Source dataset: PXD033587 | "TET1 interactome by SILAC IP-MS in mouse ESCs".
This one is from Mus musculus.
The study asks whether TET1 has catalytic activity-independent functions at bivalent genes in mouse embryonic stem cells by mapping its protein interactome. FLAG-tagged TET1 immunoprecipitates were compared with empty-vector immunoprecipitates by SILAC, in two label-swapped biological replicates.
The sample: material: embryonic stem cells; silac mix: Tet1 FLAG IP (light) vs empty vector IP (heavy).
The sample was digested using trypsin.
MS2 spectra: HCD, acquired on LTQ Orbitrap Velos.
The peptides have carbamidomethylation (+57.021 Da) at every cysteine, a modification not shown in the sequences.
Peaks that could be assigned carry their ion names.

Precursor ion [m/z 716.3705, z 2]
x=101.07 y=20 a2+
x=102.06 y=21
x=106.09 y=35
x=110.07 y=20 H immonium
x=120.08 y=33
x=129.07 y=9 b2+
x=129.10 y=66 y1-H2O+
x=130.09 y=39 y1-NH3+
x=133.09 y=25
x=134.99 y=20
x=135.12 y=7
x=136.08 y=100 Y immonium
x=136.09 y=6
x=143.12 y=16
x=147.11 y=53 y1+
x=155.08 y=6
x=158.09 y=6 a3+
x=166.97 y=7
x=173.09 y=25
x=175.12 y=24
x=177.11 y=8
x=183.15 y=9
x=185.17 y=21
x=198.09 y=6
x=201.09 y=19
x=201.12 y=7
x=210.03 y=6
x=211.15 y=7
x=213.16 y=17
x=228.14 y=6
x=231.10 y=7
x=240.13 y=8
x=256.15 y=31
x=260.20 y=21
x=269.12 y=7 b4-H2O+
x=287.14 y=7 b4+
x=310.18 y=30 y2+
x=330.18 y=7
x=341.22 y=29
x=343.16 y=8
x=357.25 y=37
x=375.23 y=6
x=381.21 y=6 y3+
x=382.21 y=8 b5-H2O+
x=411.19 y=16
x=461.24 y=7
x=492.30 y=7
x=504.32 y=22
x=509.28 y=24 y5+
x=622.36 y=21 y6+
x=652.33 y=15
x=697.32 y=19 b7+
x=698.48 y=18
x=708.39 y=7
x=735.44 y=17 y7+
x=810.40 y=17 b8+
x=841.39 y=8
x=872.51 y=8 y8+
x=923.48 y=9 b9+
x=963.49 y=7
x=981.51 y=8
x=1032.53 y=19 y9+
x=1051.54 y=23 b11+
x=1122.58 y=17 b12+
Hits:
  AGGTLCHILGAAYK (very likely, 90%)
PTMs: only the fixed ones; Monoisotopic mass: 1430.7340 Da; Matched intensity: 48%; Backbone bonds with an ion: 10 of 13; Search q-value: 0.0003; Measured neutral mass: 1430.726 Da; Stretches of unproven order: A1-G2, G3-T4, G10-A11